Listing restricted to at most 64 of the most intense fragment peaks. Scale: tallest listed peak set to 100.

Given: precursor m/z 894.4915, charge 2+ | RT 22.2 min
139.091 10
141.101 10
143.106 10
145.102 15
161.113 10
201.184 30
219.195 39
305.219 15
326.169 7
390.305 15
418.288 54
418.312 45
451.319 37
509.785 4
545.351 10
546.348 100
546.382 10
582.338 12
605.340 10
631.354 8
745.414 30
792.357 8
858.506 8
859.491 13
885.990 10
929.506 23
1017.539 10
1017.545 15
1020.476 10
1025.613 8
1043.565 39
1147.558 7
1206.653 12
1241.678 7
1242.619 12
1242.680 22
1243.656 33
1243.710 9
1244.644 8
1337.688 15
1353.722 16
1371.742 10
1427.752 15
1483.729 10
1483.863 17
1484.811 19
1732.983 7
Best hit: (itraq8)-LQPSEAIYMK(itraq8) (almost certain, 99%)
Modifications: an iTRAQ 8-plex tag on the N-terminus and an iTRAQ 8-plex tag on K10
Share of listed intensity explained: 40%
Observed mass: 1786.968 Da
Order not shown by the fragments: P3-E5
Fragment ions: a1 390.305; b1 418.288; y1 451.319; b2 546.348; y3 745.414; y4 858.506; b5 859.491; precursor-NH3(2+) 885.990; b7-H2O 1025.613; b8 1206.653; y8 1242.680; b9 1337.688; y9-NH3 1353.722

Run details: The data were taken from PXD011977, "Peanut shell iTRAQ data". Organism: Arachis hypogaea. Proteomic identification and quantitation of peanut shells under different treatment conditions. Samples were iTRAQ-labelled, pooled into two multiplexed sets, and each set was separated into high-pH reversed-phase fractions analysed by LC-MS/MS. Sample conditions: run type: fraction series; material: shell; extract: high-pH reversed-phase peptide fraction; itraq channels: mixed treatment conditions. The protease used was trypsin. Measured on TripleTOF 5600.